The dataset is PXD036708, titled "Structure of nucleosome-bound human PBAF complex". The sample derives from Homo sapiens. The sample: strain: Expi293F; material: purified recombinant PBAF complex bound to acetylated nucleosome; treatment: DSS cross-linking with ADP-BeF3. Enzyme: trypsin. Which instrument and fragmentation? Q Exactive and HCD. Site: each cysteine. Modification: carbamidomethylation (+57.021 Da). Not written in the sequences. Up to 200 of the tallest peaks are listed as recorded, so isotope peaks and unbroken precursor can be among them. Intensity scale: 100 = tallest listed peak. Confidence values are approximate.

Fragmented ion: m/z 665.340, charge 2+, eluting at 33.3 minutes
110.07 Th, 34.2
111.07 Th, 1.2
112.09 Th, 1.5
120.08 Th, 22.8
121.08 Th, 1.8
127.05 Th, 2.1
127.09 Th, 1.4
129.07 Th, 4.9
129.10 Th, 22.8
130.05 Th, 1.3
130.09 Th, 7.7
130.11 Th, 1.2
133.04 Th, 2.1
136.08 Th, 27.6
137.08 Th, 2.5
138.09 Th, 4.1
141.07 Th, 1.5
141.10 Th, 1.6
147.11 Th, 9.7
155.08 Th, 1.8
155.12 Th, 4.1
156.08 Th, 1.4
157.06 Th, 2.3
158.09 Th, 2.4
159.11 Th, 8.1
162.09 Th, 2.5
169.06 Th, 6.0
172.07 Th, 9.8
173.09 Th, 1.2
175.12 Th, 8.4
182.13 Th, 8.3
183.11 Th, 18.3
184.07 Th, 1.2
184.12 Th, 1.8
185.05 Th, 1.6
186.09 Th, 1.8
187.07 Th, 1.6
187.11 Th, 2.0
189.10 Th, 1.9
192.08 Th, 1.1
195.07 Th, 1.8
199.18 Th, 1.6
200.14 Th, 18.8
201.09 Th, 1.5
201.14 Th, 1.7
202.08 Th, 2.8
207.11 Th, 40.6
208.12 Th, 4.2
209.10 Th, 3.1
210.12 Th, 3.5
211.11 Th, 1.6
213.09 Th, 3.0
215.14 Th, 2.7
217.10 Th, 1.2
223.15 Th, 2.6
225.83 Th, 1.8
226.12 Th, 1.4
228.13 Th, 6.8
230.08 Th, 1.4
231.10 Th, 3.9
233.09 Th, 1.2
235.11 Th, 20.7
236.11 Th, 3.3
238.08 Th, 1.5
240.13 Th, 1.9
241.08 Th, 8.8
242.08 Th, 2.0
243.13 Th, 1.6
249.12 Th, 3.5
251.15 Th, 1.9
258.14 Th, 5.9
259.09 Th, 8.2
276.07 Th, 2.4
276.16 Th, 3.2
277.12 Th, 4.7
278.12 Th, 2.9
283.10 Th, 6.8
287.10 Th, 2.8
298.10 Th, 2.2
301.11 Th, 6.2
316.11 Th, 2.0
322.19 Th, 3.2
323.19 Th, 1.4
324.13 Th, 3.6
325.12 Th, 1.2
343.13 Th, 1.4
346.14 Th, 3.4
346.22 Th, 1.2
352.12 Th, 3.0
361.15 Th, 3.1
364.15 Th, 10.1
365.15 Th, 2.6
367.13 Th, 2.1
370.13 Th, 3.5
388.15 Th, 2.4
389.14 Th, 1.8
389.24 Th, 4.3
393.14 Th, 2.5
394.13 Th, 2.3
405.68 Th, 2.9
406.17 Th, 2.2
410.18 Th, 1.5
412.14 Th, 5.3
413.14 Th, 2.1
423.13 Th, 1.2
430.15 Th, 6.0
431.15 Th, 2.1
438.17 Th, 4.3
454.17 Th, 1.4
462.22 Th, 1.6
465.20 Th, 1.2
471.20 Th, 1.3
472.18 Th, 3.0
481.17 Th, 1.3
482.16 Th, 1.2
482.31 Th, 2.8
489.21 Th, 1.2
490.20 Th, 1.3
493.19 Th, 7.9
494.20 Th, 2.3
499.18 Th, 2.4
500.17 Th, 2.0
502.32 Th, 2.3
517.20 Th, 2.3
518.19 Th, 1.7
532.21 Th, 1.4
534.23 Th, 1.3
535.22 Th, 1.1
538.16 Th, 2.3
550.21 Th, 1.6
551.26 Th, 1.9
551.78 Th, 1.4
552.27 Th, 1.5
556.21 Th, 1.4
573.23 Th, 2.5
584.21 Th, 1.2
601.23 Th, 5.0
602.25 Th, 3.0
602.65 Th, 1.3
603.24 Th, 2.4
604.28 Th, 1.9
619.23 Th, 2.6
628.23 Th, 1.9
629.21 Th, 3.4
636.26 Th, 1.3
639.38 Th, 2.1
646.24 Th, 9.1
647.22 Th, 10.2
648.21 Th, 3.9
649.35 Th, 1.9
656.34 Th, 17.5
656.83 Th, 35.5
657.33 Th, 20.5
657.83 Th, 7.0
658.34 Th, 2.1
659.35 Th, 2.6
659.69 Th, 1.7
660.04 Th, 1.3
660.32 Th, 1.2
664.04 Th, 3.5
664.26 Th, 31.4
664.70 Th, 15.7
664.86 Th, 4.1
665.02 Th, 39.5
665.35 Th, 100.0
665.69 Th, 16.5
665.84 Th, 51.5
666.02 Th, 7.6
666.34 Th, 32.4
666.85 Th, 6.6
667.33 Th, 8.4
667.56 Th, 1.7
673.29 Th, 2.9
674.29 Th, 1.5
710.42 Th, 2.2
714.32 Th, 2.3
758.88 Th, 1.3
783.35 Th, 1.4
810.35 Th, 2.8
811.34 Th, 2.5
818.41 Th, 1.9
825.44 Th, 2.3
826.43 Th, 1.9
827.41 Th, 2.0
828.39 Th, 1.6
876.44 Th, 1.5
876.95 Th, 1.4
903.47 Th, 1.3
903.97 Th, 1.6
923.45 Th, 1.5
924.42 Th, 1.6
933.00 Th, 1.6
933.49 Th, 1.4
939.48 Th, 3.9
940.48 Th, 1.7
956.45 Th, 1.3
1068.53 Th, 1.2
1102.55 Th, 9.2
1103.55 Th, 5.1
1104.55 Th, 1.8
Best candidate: QVYNDAHILEK
Confidence in the match: 99%
Taxon: Homo sapiens
Precursor neutral mass: 1328.665 Da
Order taken from the database: Q1-V2
Peak assignments: 110.07: Imm-H, 111.07: Imm-H iso1, 129.10: y(1)-H2O, 130.09: y(1)-NH3, 130.11: y(1)-H2O iso1, 136.08: Imm-Y, 137.08: Imm-Y iso1, 147.11: y(1), 200.14: a(2), 201.14: a(2) iso1, 210.12: b(2)-H2O, 211.11: b(2)-NH3, 228.13: b(2), 258.14: y(2)-H2O, 276.16: y(2), 301.11: internal NDA, 322.19: internal AHI, 323.19: internal AHI iso1, 324.13: internal DAH, 389.24: y(3), 393.14: internal YND, 405.68: b(7)-H2O^2+, 406.17: b(7)-NH3^2+, 438.17: internal NDAH, 462.22: b(8)-H2O^2+, 502.32: y(4), 551.78: y(9)^2+, 602.25: b(5)-H2O, 603.24: b(5)-NH3, 639.38: y(5), 656.34: p-H2O^2+, 656.83: p-NH3^2+, 657.33: p-NH3^2+ iso1, 657.83: p-NH3^2+ iso2, 658.34: p-NH3^2+ iso3, 673.29: b(6)-H2O, 674.29: b(6)-H2O iso1, 710.42: y(6), 810.35: b(7)-H2O, 811.34: b(7)-NH3, 825.44: y(7), 924.42: b(8)-NH3, 939.48: y(8), 940.48: y(8) iso1, 1102.55: y(9), 1103.55: y(9) iso1, 1104.55: y(9) iso2